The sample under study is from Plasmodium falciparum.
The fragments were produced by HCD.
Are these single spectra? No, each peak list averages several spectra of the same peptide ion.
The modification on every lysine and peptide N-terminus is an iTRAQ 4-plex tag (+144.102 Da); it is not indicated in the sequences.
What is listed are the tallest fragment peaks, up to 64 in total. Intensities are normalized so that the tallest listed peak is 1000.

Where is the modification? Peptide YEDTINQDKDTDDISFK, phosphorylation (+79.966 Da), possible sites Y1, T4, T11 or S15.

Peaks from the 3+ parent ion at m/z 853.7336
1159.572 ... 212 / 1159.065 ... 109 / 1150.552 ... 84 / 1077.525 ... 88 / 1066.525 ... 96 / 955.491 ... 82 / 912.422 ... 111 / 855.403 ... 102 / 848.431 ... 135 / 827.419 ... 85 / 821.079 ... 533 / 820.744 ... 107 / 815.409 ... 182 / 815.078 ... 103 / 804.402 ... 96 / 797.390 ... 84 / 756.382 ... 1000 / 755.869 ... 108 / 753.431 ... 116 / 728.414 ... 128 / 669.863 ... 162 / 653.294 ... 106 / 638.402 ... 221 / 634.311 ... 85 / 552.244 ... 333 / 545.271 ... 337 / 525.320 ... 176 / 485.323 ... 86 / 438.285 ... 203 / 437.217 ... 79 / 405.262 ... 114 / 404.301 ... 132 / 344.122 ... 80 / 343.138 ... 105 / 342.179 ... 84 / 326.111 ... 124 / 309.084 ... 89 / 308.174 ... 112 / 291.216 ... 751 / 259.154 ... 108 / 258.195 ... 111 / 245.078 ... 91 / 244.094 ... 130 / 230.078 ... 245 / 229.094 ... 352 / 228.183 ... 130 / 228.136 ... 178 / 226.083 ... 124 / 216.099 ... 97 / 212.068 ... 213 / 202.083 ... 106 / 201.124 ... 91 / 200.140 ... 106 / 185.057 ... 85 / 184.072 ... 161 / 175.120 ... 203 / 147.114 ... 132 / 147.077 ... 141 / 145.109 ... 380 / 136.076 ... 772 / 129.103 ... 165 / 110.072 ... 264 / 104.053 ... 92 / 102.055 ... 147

Localization to T11 is in line with y3 at 525.320, y4 at 638.402 and y5 at 753.431; localization to S15 is not. What is seen for b4 at 653.294 and b10²⁺ at 755.869 fits T11 and does not fit T4. A fit to b1 at 308.174, b3 at 552.244 and b10²⁺ at 755.869 is obtained with T11 and not with Y1. The modification is located at T11, i.e. YEDTINQDKDT(ph)DDISFK.

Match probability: 0.99
Identified fragments: 291.216 y1 +K; 438.285 y2 +F; 525.320 y3 +S; 638.402 y4 +I; 753.431 y5 +D; 308.174 b1 +Y; 437.217 b2 +E; 552.244 b3 +D; 653.294 b4 +T; 755.869 b10²⁺; 1066.525 y8-H3PO4; 669.863 y9-H3PO4²⁺; 848.431 y12-H3PO4²⁺; 955.491 y14-H3PO4²⁺; 1077.525 y16-H3PO4²⁺; 797.390 b11-H3PO4²⁺; 912.422 b13-H3PO4²⁺; 821.079 p-H3PO4³⁺; 102.055 Imm-E; 136.076 Imm-Y; 145.109 intact tag